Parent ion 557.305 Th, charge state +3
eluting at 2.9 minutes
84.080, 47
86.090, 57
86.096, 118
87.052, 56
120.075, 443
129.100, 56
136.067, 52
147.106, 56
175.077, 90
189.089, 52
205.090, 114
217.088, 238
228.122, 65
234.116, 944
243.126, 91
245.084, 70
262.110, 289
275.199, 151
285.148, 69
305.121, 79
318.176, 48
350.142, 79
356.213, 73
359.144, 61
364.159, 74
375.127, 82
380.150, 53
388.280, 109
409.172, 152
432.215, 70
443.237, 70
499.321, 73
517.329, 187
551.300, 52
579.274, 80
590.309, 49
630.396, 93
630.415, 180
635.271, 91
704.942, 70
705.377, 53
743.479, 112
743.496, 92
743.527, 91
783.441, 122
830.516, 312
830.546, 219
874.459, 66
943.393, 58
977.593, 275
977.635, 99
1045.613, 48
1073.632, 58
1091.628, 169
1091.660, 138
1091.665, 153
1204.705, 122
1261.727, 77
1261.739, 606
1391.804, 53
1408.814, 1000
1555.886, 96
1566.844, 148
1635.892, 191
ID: NFFGLNFSLLEIKK
Estimated probability: 99%
Modifications: none
Chemical formula: C81H124N18O20
Bond coverage: 10 of 13
Source protein: Alanine--tRNA ligase (alaS, P56452)
Taxon: Helicobacter pylori
Order taken from the database: E11-K14
Fragment matches:
84.080 → imm(K-NH3)
86.096 → imm(L/I)
129.100 → y1-H2O
356.213 → LLE internal
499.321 → y4-H2O
517.329 → y4
551.300 → precursor-H2O 3+
630.415 → y5
743.496 → y6
830.546 → y7
977.593 → y8
1073.632 → y9-H2O
1091.660 → y9
1204.705 → y10
1261.739 → y11
1391.804 → y12-NH3
1408.814 → y12
1555.886 → y13

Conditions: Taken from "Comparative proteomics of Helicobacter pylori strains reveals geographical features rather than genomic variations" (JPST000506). Peptides were generated by digestion with trypsin.